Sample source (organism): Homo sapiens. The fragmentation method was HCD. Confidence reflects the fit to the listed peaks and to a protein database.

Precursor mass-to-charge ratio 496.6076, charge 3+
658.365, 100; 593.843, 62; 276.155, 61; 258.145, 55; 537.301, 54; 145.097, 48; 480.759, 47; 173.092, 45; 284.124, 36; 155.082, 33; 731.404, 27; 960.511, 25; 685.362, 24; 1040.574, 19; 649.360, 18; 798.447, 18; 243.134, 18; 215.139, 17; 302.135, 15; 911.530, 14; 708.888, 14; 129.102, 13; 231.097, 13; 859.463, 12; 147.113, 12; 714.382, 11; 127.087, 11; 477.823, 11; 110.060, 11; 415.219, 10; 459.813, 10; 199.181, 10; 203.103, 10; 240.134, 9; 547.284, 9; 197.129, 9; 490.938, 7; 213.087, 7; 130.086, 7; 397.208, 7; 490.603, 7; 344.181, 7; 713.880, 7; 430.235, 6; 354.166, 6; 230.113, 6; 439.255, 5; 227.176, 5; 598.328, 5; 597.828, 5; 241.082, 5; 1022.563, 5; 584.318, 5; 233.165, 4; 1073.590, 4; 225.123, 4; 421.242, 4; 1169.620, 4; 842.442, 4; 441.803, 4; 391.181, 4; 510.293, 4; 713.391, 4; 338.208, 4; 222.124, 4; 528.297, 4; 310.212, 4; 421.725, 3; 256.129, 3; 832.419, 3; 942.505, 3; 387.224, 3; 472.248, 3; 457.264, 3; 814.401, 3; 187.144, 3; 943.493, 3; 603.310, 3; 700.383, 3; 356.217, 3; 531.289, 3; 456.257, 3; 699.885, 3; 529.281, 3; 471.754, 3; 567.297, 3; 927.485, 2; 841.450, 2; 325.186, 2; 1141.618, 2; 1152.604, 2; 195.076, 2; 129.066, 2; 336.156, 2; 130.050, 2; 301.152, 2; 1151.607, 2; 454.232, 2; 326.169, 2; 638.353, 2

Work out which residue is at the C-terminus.
Lysine, i.e. K.

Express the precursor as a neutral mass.
The expression (m/z − 1.00728) × 3 evaluates to 1486.801 Da.

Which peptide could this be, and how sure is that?
ATELITQALRDEK
Reliability: confident

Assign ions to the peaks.
| m/z | ion |
|---|---|
| 147.113 | y(1) |
| 276.155 | y(2) |
| 391.181 | y(3) |
| 547.284 | y(4) |
| 731.404 | y(6) |
| 859.463 | y(7) |
| 430.235 | y(7)++ |
| 960.511 | y(8) |
| 480.759 | y(8)++ |
| 1073.590 | y(9) |
| 537.301 | y(9)++ |
| 593.843 | y(10)++ |
| 658.365 | y(11)++ |
| 708.888 | y(12)++ |
| 173.092 | b(2) |
| 302.135 | b(3) |
| 415.219 | b(4) |
| 129.102 | y(1)-H2O |
| 130.086 | y(1)-NH3 |
| 258.145 | y(2)-H2O |
| 713.391 | y(6)-H2O |
| 714.382 | y(6)-NH3 |
| 841.450 | y(7)-H2O |
| 842.442 | y(7)-NH3 |
| 421.725 | y(7)-NH3++ |
| 942.505 | y(8)-H2O |
| 943.493 | y(8)-NH3 |
| 471.754 | y(8)-H2O++ |
| 472.248 | y(8)-NH3++ |
| 649.360 | y(11)-H2O++ |
| 699.885 | y(12)-H2O++ |
| 155.082 | b(2)-H2O |
| 284.124 | b(3)-H2O |
| 397.208 | b(4)-H2O |
| 510.293 | b(5)-H2O |
| 597.828 | b(11)-H2O++ |
| 145.097 | a(2) |
| 387.224 | a(4) |
| 490.603 | precursor-H2O+++ |
| 187.144 | int IT-CO |
| 197.129 | int IT-H2O |
| 199.181 | int LI-CO |
| 203.103 | int TE-CO |
| 213.087 | int TE-H2O |
| 215.139 | int IT |
| 225.123 | int EL-H2O |
| 227.176 | int LI |
| 230.113 | int TQ |
| 231.097 | int TE |
| 243.134 | int EL |
| 301.152 | int TQA |
| 326.169 | int TEL-H2O |
| 338.208 | int ELI-H2O |
| 344.181 | int TEL |
| 356.217 | int ELI |
| 456.257 | int ALRD |
| 457.264 | int TELI |
| 490.938 | precursor-H2O+++ isotope |
| 598.328 | b(11)-H2O++ isotope |
| 700.383 | y(12)-H2O++ isotope |